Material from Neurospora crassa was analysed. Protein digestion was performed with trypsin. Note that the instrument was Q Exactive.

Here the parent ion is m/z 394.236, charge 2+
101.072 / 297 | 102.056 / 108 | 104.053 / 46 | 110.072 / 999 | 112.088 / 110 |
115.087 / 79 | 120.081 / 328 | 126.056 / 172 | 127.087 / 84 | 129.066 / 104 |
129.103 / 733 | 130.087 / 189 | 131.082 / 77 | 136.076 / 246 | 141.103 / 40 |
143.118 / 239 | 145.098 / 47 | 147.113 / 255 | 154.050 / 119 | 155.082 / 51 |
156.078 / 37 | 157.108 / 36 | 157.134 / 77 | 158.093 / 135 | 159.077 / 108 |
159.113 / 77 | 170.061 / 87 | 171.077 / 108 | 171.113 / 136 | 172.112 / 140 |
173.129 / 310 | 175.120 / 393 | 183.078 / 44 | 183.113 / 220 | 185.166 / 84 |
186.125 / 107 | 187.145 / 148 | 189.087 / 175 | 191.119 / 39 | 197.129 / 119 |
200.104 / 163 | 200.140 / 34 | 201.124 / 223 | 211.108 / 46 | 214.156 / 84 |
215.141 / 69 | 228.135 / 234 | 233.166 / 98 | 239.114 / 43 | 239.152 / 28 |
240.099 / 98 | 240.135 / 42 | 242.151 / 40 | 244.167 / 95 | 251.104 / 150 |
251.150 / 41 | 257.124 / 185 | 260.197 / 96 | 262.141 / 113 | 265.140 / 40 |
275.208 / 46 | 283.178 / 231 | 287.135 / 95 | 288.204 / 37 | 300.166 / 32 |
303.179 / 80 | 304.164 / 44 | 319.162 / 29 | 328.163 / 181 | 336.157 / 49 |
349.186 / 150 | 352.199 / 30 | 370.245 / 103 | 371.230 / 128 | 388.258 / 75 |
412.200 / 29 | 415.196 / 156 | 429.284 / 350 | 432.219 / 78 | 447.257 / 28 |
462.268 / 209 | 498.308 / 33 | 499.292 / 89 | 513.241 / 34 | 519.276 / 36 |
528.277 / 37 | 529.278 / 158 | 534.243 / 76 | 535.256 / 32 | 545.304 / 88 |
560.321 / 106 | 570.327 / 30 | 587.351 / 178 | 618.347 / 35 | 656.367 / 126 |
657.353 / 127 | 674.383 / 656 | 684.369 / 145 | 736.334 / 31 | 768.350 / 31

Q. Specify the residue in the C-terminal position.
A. Lysine [K].

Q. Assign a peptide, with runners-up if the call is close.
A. ISAQQLK
Probability correct: 0.99

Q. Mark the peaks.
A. Imm-Q 101.072 | y1-H2O 129.103 | y1-NH3 130.087 | y1 147.113 | a2 173.129 | b2-H2O 183.113 | b2 201.124 | a3 244.167 | y2 260.197 | int(SAQ) 287.135 | int(AQQ) 328.163 | y3-H2O 370.245 | y3-NH3 371.230 | y3 388.258 | int(SAQQ) 415.196 | y4-NH3 499.292 | b5 528.277 | y5-NH3 570.327 | y5 587.351 | y6-H2O 656.367 | y6-NH3 657.353 | y6 674.383

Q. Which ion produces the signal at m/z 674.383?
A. Peak m/z 674.383 -> y6: the last 6 residues (SAQQLK), charge 1+.

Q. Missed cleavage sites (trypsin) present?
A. No.

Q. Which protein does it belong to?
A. Large ribosomal subunit protein uL16m (mrpl16, F5HIJ5), residues 108 to 114.

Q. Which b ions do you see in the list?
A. b2 and b5.